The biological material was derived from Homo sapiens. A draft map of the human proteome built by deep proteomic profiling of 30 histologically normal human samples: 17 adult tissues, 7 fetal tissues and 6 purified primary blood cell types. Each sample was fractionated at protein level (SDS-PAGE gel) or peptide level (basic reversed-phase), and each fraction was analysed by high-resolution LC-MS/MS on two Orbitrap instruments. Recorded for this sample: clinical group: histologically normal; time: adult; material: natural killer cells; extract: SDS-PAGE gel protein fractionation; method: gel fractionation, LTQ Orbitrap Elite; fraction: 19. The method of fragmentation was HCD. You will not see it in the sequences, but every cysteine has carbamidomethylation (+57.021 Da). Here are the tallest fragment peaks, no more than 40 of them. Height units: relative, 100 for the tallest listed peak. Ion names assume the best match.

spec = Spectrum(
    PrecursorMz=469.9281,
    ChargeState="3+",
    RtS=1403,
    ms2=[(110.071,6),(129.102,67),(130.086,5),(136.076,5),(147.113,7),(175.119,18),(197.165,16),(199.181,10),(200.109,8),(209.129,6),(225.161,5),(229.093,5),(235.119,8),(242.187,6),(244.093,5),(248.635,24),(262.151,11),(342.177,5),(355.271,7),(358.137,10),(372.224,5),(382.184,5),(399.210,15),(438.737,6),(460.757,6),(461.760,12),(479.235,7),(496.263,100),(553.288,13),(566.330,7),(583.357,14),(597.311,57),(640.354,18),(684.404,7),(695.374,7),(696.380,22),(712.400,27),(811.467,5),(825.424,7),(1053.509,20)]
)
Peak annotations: 175.119 [y1], 262.151 [y2], 399.210 [y3], 200.109 [y3++], 496.263 [y4], 248.635 [y4++], 597.311 [y5], 696.380 [y6], 825.424 [y7], 1053.509 [y10], 242.187 [b2], 355.271 [b3], 583.357 [b6], 712.400 [b7], 811.467 [b8], 382.184 [y3-NH3], 479.235 [y4-NH3], 225.161 [b2-NH3], 566.330 [b6-NH3], 695.374 [b7-NH3], 684.404 [a7], 229.093 [int. GGN], 235.119 [int. PH], 244.093 [int. NE], 342.177 [int. IGGN], 358.137 [int. GGNE], 110.071 [H immonium]
Putative peptide: KIIGGNEVTPHSR
Probability: 0.99
Also possible: none close
Modified residues: none | Calculated mass: 1406.7630 Da | Precursor mass error: -0.4 ppm | Matched intensity: 70% | Organism: Homo sapiens | Order taken from the database: K1-I2, G4-N6